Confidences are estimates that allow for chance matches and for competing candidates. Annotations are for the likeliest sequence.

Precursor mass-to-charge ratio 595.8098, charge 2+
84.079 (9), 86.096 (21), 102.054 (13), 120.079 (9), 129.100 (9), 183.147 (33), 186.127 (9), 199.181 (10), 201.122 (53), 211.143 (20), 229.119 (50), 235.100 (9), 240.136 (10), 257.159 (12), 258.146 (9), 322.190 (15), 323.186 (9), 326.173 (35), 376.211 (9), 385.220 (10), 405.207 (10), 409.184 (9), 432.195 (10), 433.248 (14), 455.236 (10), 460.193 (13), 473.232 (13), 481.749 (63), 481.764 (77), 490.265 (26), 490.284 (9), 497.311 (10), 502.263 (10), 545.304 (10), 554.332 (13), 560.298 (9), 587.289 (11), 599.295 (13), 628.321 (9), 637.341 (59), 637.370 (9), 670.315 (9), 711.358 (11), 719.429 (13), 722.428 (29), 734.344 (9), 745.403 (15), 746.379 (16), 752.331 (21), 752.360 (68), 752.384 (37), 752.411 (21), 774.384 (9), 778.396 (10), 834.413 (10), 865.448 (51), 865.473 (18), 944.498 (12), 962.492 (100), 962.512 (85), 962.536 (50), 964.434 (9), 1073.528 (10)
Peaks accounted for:
y4 433.248
y5 +G 490.265
y6 +F 637.341
y7 +D 752.360
y8 +L 865.448
y9 +P 962.492
y9^2+ 481.749
b2 +VE 229.119
b3 +P 326.173
y2-NH3 258.146
y5-NH3 473.232
y7-H2O 734.344
y9-H2O 944.498
y10-H2O 1073.528
a2 201.122
precursor-NH3^2+ 587.289
internal PL 211.143
immonium L/I 86.096
immonium E 102.054
immonium F 120.079
Ranking: {"VEPLDFGGTQK": "99%"}
Formula: C53H83N13O18
Calculated monoisotopic mass: 1189.5979 Da
Share of listed intensity explained: 47%
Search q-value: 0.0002
Protein: Beta-hexosaminidase subunit beta (HEXB, P07686)
Protein positions: 466-476
Observed mass: 1189.605 Da
Residues the ladder does not order: V1-E2, G8-K11

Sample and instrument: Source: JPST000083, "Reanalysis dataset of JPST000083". Sample from Homo sapiens. The sample: strain: 414C2 induced pluripotent stem cell line; material: cells. The sample was digested using trypsin. What were the spectra measured on? TripleTOF 5600.